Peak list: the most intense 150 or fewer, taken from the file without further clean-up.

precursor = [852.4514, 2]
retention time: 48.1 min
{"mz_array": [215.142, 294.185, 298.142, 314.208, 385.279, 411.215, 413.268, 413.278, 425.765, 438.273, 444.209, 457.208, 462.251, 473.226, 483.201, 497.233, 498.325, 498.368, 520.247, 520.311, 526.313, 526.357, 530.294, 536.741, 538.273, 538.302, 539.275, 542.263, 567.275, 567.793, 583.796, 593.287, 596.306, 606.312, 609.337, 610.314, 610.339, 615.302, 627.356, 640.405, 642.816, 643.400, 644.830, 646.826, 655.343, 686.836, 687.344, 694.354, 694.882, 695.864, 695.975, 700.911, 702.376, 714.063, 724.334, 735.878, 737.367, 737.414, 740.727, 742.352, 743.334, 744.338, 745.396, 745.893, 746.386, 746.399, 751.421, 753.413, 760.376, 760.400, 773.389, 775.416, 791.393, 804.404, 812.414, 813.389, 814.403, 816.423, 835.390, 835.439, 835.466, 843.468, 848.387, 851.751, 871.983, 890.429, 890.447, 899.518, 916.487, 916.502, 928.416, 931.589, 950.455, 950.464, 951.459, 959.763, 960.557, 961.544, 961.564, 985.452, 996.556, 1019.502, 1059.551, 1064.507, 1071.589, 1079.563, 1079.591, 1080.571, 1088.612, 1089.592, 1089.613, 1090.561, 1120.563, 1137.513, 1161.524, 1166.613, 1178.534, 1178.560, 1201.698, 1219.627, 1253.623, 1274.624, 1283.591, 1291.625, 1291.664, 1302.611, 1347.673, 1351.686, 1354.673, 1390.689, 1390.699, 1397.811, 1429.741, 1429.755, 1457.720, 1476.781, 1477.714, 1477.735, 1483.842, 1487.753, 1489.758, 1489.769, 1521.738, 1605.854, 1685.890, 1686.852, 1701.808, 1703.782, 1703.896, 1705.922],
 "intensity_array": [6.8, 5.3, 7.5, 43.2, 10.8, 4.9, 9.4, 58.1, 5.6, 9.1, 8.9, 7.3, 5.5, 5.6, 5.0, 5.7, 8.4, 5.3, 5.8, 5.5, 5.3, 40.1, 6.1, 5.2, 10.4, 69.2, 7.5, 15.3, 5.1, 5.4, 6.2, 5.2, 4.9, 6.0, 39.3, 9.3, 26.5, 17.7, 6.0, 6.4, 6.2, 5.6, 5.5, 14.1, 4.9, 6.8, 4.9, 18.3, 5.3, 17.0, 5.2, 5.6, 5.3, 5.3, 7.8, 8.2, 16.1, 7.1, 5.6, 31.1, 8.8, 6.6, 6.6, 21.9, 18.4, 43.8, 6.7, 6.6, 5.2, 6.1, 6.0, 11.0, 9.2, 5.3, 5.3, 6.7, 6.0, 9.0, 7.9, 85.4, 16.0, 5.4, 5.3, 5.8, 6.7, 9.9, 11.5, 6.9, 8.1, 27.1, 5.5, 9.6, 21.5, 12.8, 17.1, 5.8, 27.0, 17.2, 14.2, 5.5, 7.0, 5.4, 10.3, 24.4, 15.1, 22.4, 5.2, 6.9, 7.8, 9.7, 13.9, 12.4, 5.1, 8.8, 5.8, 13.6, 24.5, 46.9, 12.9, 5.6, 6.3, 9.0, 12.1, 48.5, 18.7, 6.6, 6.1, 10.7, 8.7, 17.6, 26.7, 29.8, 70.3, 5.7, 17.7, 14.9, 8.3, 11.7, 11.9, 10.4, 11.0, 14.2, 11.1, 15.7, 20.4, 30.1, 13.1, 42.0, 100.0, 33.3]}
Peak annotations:
mz,ion
215.142,b2
294.185,y2
298.142,int(PEA)
314.208,b3
385.279,a4
413.278,b4
457.208,int(INND)
498.368,a5
526.357,b5
538.302,y4
542.263,int(PEAPF)
609.337,y5
610.339,y5 13C
640.405,b6
686.836,y12-H2O^2
687.344,y12-H2O^2 13C
695.864,y12^2
737.414,b7-NH3
745.396,y13^2
835.439,y7
950.464,y8
1064.507,y9
1161.524,y10-NH3
1166.613,b11
1178.560,y10
1274.624,y11-NH3
1291.625,y11
1390.699,y12
1489.769,y13
1703.896,parent
Peptide: TIVVINNDPEAPFFK (confidence 99%)
PTMs: none | Elemental formula: C80H122N18O23 | Precursor mass error: -2.8 ppm | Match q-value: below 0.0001 | Neutral mass: 1702.888 Da | Stretches of unproven order: T1-I2, P9-E10, P12-F13, F14-K15

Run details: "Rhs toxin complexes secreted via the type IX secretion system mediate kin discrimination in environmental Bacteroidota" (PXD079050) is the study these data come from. In terms of species, the sample is from Chryseobacterium nematophagum. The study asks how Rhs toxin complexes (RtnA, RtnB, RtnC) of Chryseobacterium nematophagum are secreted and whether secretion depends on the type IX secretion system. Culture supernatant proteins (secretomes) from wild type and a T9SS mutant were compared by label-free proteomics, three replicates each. The sample: material: culture supernatant (secreted proteins); genotype: wild type; time: overnight culture; extract: TCA precipitation. Digested with trypsin. Note that the instrument was timsTOF HT.